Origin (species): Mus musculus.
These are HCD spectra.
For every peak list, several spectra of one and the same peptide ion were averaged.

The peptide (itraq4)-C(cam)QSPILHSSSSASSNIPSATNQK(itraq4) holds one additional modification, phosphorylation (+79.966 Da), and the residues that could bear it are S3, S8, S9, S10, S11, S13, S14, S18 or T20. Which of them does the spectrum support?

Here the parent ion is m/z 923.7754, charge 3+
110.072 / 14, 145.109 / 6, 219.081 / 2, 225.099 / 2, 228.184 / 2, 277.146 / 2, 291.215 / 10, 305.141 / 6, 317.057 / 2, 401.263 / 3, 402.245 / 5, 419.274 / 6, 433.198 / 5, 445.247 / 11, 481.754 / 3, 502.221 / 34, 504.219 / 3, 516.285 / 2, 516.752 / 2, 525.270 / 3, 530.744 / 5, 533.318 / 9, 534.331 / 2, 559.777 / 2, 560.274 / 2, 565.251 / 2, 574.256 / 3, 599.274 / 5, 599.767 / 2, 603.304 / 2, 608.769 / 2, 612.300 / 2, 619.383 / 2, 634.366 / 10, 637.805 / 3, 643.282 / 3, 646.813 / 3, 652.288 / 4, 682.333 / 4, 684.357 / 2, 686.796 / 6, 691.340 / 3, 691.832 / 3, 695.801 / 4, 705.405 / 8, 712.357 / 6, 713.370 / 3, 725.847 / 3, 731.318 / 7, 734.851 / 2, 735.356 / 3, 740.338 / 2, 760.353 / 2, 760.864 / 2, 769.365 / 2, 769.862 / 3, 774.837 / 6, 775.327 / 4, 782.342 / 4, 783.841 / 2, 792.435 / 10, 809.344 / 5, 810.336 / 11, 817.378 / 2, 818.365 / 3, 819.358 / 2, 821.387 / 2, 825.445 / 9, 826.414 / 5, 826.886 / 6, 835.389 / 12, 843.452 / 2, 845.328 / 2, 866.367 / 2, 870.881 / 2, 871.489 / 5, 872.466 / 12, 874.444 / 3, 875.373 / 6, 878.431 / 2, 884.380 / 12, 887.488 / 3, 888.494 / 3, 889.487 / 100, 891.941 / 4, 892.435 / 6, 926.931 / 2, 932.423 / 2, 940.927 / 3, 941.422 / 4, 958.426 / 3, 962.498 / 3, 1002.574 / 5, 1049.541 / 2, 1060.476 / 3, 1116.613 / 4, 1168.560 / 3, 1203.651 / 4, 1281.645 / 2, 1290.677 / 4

S3 is the modified position, so the peptide reads (itraq4)-C(cam)QS(ph)PILHSSSSASSNIPSATNQK(itraq4). Judged by b7²⁺ at 530.744, b5 at 810.336 and b7 at 1060.476, the fit is to S3 and not to S8. There is a fit between b7²⁺ at 530.744, b5 at 810.336 and b7 at 1060.476 and S3, and none between b7²⁺ at 530.744, b5 at 810.336 and b7 at 1060.476 and S9. The observation of b7²⁺ at 530.744, b5 at 810.336 and b7 at 1060.476 is consistent with S3 and inconsistent with S10.

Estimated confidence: high, 99%
Annotated peaks: 889.487 = y7; 502.221 = b3-H3PO4; 110.072 = immonium H; 884.380 = b15²⁺; 835.389 = b15-H3PO4²⁺; 872.466 = y7-NH3; 445.247 = y7²⁺; 810.336 = b5; 634.366 = y4; 792.435 = y6; 291.215 = y1; 533.318 = y3; 825.445 = b6-H3PO4; 705.405 = y5; 731.318 = b12-H2O²⁺; 712.357 = b5-H3PO4; 774.837 = b13-H2O²⁺; 145.109 = tag ion; 892.435 = b16-H3PO4²⁺ iso1; 419.274 = y2; 875.373 = b15-H2O²⁺; 305.141 = b1; 433.198 = b2; 1002.574 = y8; 599.274 = b4-H3PO4; 530.744 = b7²⁺; 402.245 = y2-NH3; 775.327 = b13-NH3²⁺; 941.422 = b16²⁺ iso1; 891.941 = b16-H3PO4²⁺; 1203.651 = y10; 695.801 = b11-H2O²⁺; 1290.677 = y11; 782.342 = a5; 652.288 = b10-H2O²⁺; 1116.613 = y9; 962.498 = b7-H3PO4; 1060.476 = b7; 481.754 = b7-H3PO4²⁺; 940.927 = b16²⁺; 525.270 = b8-H3PO4²⁺; 574.256 = b8²⁺; 691.340 = b12-H3PO4²⁺; 735.356 = b13-H3PO4²⁺ iso1; 401.263 = y2-H2O; 713.370 = b5-H3PO4 iso1; 691.832 = b12-H3PO4²⁺ iso1; 734.851 = b13-H3PO4²⁺; 783.841 = b13²⁺; 608.769 = b9-H2O²⁺; 565.251 = b8-H2O²⁺; 277.146 = a1; 534.331 = y3 iso1; 225.099 = int. HS; 1049.541 = b8-H3PO4; 612.300 = b10-H3PO4²⁺